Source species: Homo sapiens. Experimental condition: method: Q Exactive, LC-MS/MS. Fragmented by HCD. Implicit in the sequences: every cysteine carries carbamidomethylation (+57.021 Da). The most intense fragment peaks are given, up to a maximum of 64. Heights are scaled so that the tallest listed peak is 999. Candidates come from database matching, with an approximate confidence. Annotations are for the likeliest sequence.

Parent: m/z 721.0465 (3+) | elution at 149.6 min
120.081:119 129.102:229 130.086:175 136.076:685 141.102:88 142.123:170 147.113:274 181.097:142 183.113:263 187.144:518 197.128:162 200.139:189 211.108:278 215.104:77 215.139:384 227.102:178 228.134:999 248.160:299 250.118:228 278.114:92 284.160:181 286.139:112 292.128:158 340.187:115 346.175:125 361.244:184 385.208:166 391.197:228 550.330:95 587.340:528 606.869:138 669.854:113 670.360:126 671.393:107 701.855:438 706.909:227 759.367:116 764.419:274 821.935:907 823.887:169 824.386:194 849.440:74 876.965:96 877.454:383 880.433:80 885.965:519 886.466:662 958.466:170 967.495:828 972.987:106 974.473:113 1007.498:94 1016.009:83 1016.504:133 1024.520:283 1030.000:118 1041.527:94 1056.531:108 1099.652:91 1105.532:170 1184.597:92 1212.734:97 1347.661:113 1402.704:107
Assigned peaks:
- b2, 228.134
- y15^2, 821.935
- y17^2, 967.495
- imm(Y), 136.076
- y16^2+i, 886.466
- y5, 587.340
- y16^2, 885.965
- internal LT-CO, 187.144
- internal LT, 215.139
- y16-NH3^2, 877.454
- y2, 248.160
- y18^2, 1024.520
- b2-NH3, 211.108
- y1, 147.113
- y14^2, 764.419
- y1-H2O, 129.102
- internal NY-CO, 250.118
- b3, 391.197
- y13^2, 706.909
- a2, 200.139
- y3, 361.244
- internal PE, 227.102
- y1-NH3, 130.086
- internal AELA, 385.208
- internal LT-H2O, 197.128
- internal YQ, 292.128
- y11^2, 606.869
- y18-NH3^2+i, 1016.504
- internal LPE, 340.187
- y12^2, 671.393
- y11, 1212.734
- y16-H2O^2, 876.965
- y10^2, 550.330
- internal NY, 278.114
- y10, 1099.652
- y18-NH3^2, 1016.009
Suggested sequence: INYQDDAELATRALPELTK - 50% or INYQDDAELATRAIPELTK - 50%
Mass alone cannot separate the I and L versions.